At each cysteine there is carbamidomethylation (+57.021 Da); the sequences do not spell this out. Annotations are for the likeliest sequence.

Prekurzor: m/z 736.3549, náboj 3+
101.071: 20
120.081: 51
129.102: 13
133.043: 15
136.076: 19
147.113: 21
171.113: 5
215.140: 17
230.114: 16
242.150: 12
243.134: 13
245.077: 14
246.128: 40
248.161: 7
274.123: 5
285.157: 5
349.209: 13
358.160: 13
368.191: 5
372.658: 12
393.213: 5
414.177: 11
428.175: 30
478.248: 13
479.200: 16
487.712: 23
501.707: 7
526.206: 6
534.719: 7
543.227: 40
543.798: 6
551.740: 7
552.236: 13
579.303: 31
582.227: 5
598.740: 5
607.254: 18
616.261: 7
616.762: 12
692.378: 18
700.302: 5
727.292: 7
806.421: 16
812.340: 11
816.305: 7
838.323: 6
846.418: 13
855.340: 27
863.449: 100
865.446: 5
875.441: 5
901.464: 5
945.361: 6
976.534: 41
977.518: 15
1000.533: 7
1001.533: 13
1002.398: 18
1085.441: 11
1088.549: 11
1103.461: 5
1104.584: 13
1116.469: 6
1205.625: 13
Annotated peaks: 101.071 -> imm. Q | 120.081 -> imm. F | 129.102 -> y1-H2O | 133.043 -> a1 | 147.113 -> y1 | 171.113 -> internal LG | 215.140 -> internal IT | 230.114 -> internal TQ | 242.150 -> internal QL | 246.128 -> a2 | 248.161 -> y2 | 274.123 -> b2 | 285.157 -> internal LGN | 349.209 -> y3 | 428.175 -> b7²⁺ | 478.248 -> y4 | 501.707 -> b8²⁺ | 526.206 -> b4 | 543.227 -> b9-H2O²⁺ | 543.798 -> y10-H2O²⁺ | 552.236 -> b9²⁺ | 579.303 -> y5 | 607.254 -> b10-H2O²⁺ | 616.261 -> b10²⁺ | 692.378 -> y6 | 727.292 -> b6 | 806.421 -> y7 | 838.323 -> b7-NH3 | 846.418 -> y8-NH3 | 855.340 -> b7 | 863.449 -> y8 | 976.534 -> y9 | 1002.398 -> b8 | 1085.441 -> b9-H2O | 1103.461 -> b9 | 1104.584 -> y10 | 1205.625 -> y11
Interpretation: CLN[Deamidated]HSNQFTQLGNITETTK - 95%
Elemental formula: C92H147N27O34S | Monoisotopic mass: 2206.0324 Da | Precursor mass error: +4.7 ppm | Explained intensity: 73% | Bonds covered: 15 of 18 | From protein: Coiled-coil and C2 domain-containing protein 1A (CC2D1A, Q6P1N0) | Precursor neutral mass: 2206.043 Da | Order taken from the database: C1-L2, N3-H4, S5-N6

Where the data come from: The sample material stems from Homo sapiens. Experimental condition: material: colorectal tissue, microdissected cells (FFPE); clinical group: adenoma. Which fragmentation method? HCD.